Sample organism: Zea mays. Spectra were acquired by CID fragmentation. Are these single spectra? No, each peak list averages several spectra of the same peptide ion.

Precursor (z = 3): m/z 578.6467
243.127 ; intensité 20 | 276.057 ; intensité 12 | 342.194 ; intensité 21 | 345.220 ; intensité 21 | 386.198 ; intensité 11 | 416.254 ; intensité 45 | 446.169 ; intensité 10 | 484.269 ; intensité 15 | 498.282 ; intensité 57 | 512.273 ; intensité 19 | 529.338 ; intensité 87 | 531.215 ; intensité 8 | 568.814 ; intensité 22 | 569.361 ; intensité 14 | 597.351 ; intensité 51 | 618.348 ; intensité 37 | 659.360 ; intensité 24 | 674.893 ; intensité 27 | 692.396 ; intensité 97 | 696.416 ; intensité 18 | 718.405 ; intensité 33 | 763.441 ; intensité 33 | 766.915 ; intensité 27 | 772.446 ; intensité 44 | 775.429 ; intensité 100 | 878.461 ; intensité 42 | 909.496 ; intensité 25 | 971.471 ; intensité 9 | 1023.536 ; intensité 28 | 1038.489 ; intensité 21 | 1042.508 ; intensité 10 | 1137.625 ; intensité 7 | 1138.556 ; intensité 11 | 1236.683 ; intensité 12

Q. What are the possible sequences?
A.
1. IEVVGVVC(+57.02)DAYLAVAR 99%

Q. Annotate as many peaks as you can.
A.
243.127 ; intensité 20 b2 | 276.057 ; intensité 12 internal-C(+57.02)D | 342.194 ; intensité 21 b3 | 345.220 ; intensité 21 y3 | 386.198 ; intensité 11 ? | 416.254 ; intensité 45 y4 | 446.169 ; intensité 10 internal-VC(+57.02)DA | 484.269 ; intensité 15 ? | 498.282 ; intensité 57 b5 | 512.273 ; intensité 19 ? | 529.338 ; intensité 87 y5 | 531.215 ; intensité 8 ? | 568.814 ; intensité 22 ? | 569.361 ; intensité 14 a6 | 597.351 ; intensité 51 b6 | 618.348 ; intensité 37 ? | 659.360 ; intensité 24 ? | 674.893 ; intensité 27 ? | 692.396 ; intensité 97 y6 | 696.416 ; intensité 18 b7 | 718.405 ; intensité 33 ? | 763.441 ; intensité 33 y7 | 766.915 ; intensité 27 ? | 772.446 ; intensité 44 ? | 775.429 ; intensité 100 ? | 878.461 ; intensité 42 y8 | 909.496 ; intensité 25 ? | 971.471 ; intensité 9 b9 | 1023.536 ; intensité 28 ? | 1038.489 ; intensité 21 y9 | 1042.508 ; intensité 10 b10 | 1137.625 ; intensité 7 ? | 1138.556 ; intensité 11 ? | 1236.683 ; intensité 12 ?

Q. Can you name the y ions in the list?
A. y3, y4, y5, y6, y7, y8 and y9.

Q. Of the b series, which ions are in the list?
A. b2, b3, b5, b6, b7, b9 and b10.

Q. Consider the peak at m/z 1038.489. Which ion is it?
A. m/z 1038.489: y9, the last 9 residues (CDAYLAVAR), charge 1+.